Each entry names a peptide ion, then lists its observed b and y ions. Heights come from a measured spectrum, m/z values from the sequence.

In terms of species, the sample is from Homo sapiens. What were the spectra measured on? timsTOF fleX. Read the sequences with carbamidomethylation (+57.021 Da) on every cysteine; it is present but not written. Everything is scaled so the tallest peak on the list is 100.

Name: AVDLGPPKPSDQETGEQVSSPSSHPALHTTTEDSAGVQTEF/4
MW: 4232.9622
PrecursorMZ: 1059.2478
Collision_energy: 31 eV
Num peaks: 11
456.245 60 b5
481.769 84 b10++
524.235 51 y4
623.304 34 y5
718.357 64 b14++
811.389 75 b16++
924.952 100 b18++
1014.469 95 y19++
1060.511 85 b21++
1106.511 68 y21++
1193.543 33 y23++

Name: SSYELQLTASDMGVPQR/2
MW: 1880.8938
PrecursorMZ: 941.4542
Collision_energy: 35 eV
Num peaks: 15
338.135 63 b3
400.230 60 y3
467.177 66 b4
580.261 77 b5
687.361 31 y6
802.388 100 y7
821.404 46 b7
889.420 23 y8
922.452 15 b8
960.457 47 y9
993.489 36 b9
1061.504 28 y10
1174.589 27 y11
1195.548 34 b11
1482.678 56 b14

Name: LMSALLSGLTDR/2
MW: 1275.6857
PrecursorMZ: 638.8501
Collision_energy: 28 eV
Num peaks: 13
245.132 22 b2
391.194 17 y3
403.201 19 b4
516.285 12 b5
561.299 32 y5
629.369 8 b6
648.331 100 y6
716.401 10 b7
761.415 78 y7
874.499 28 y8
945.536 4 y9
1032.568 26 y10
1163.609 31 y11

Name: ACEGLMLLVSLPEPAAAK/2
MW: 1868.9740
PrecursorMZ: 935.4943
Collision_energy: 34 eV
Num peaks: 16
418.139 71 b4
457.277 51 y5
531.223 36 b5
662.264 67 b6
683.372 100 y7
775.348 19 b7
796.456 70 y8
883.488 93 y9
888.432 49 b8
982.557 56 y10
987.500 75 b9
1074.532 51 b10
1095.641 31 y11
1187.616 36 b11
1208.725 71 y12
1339.765 39 y13

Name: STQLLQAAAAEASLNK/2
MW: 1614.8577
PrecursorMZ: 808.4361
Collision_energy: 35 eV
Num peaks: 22
261.156 89 y2
317.146 70 b3
374.240 75 y3
430.230 84 b4
461.272 64 y4
532.309 64 y5
543.314 58 b5
661.352 70 y6
671.372 67 b6
732.389 90 y7
742.409 44 b7
803.426 79 y8
813.446 100 b8
874.463 57 y9
884.484 63 b9
945.500 53 y10
955.521 46 b10
1073.559 81 y11
1084.563 9 b11
1155.600 27 b12
1186.643 42 y12
1299.727 63 y13

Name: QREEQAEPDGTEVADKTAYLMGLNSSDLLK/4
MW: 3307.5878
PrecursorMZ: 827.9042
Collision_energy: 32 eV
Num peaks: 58
336.159 16 b5++
371.678 8 b6++
373.281 14 y3
414.210 11 b3
436.199 29 b7++
445.253 18 y8++
473.764 8 y9++
484.725 12 b8++
488.308 9 y4
539.284 43 y10++
542.239 22 b9++
543.252 7 b4
570.749 18 b10++
575.340 21 y5
595.826 16 y11++
621.273 17 b11++
662.372 44 y6
671.311 7 b5
677.358 11 y12++
685.795 20 b12++
735.329 15 b13++
742.348 30 b6
763.400 13 y14++
770.847 13 b14++
776.415 100 y7
827.448 30 y15++
828.361 8 b15++
871.390 45 b7
884.961 8 y16++
889.499 36 y8
892.408 9 b16++
920.480 11 y17++
942.932 15 b17++
946.520 78 y9
968.443 7 b8
970.014 9 y18++
978.451 16 b18++
1034.535 13 y19++
1059.982 41 b19++
1077.561 12 y10
1083.470 7 b9
1085.059 18 y20++
1113.570 9 y21++
1116.524 64 b20++
1140.492 7 b10
1171.083 8 y22++
1182.045 17 b21++
1190.645 1 y11
1210.555 24 b22++
1219.610 36 y23++
1241.539 6 b11
1267.097 9 b23++
1284.131 11 y24++
1319.649 12 y25++
1353.708 7 y12
1370.582 1 b12
1469.650 8 b13
1540.687 7 b14

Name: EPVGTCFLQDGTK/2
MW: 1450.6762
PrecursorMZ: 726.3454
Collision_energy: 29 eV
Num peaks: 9
305.182 68 y3
420.209 79 y4
548.267 68 y5
661.352 100 y6
808.420 92 y7
968.451 65 y8
1069.498 54 y9
1126.520 38 y10
1225.588 68 y11

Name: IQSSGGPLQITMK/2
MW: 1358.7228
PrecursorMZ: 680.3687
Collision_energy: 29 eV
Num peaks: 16
242.150 87 b2
329.182 100 b3
379.201 41 y3
492.285 72 y4
620.344 70 y5
627.310 50 b7
733.428 60 y6
740.394 55 b8
830.480 58 y7
868.452 64 b9
887.502 47 y8
944.523 27 y9
981.536 41 b10
1031.555 20 y10
1118.587 82 y11
1246.646 30 y12

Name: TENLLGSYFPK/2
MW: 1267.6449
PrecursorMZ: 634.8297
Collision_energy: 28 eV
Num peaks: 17
231.098 29 b2
244.166 29 y2
345.140 51 b3
391.234 8 y3
458.225 46 b4
554.297 11 y4
571.309 32 b5
628.330 4 b6
641.329 19 y5
698.351 61 y6
715.362 14 b7
811.435 100 y7
878.425 22 b8
924.519 25 y8
1025.494 28 b9
1038.562 35 y9
1167.604 19 y10

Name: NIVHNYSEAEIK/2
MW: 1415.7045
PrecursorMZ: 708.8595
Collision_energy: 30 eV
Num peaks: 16
228.134 73 b2
260.197 100 y2
327.203 47 b3
389.239 83 y3
460.277 48 y4
464.262 22 b4
589.319 46 y5
741.368 100 b6
828.400 31 b7
839.415 72 y7
953.457 79 y8
957.442 39 b8
1028.480 59 b9
1090.516 32 y9
1157.522 29 b10
1189.585 14 y10

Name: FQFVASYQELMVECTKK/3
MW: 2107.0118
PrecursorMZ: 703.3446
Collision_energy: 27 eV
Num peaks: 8
423.203 10 b3
764.397 51 y6
793.881 100 y13++
843.404 68 b7
843.415 31 y14++
916.950 81 y15++
981.460 56 b16++
1008.522 61 y8